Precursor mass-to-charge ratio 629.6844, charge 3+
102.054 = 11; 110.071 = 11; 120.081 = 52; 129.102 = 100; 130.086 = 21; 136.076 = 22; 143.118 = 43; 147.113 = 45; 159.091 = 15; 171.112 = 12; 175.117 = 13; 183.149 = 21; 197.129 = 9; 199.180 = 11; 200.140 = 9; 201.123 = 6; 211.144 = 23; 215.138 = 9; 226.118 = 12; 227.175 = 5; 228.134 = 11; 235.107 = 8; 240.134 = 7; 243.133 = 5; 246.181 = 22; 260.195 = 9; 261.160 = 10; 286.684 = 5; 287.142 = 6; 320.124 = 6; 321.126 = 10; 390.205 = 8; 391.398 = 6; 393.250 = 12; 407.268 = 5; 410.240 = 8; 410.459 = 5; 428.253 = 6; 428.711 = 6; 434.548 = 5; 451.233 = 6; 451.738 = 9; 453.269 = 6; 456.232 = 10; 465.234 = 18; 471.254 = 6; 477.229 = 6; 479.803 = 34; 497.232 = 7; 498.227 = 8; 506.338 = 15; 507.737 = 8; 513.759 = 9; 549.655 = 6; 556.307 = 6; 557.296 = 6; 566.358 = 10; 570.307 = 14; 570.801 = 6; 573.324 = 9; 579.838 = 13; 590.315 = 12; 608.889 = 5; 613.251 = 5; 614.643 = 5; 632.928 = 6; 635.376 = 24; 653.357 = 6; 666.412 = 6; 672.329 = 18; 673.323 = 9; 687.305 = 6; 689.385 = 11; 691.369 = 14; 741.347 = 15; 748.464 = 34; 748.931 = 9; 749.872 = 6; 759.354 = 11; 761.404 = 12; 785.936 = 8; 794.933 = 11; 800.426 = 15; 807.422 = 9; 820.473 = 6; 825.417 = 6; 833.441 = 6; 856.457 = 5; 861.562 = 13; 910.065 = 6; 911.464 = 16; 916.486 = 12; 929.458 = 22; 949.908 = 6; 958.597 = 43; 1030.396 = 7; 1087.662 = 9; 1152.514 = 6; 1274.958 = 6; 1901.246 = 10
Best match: GLKEEDKEPLIELFVK - confident
Mods: none
Elemental formula: C87H143N19O27
Mass error: -4.6 ppm
Explained intensity: 61%
Bond coverage: 14 of 15
Protein match: Chloride intracellular channel protein 4 (CLIC4, Q9Y696)
Position in protein: 9-24
Organism: Homo sapiens
Precursor neutral mass: 1886.031 Da
Explained peaks: 102.054 is imm E, 120.081 is imm F, 129.102 is y1-H2O, 130.086 is y1-NH3, 143.118 is a2, 147.113 is y1, 171.112 is b2, 183.149 is int. PL-CO, 197.129 is y3++, 199.180 is int. LI-CO, 211.144 is int. PL, 215.138 is int. IE-CO, 227.175 is int. LI, 243.133 is int. IE, 246.181 is y2, 261.160 is int. LF, 390.205 is int. ELF, 393.250 is y3, 410.240 is b4-H2O, 428.253 is b4, 453.269 is int. EPLI, 456.232 is b8-H2O++, 465.234 is b8++, 479.803 is y8++, 506.338 is y4, 513.759 is b9++, 557.296 is b5, 566.358 is int. PLIEL, 570.307 is b10++, 635.376 is y5, 672.329 is b6, 691.369 is b12++, 748.464 is y6, 785.936 is y13-H2O++, 794.933 is y13++, 800.426 is b7, 861.562 is y7, 911.464 is b8-H2O, 929.458 is b8, 958.597 is y8

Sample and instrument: The sample was prepared from Homo sapiens. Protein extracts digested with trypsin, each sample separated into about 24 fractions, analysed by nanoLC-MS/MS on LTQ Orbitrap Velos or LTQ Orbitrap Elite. MS/MS fragmentation: HCD.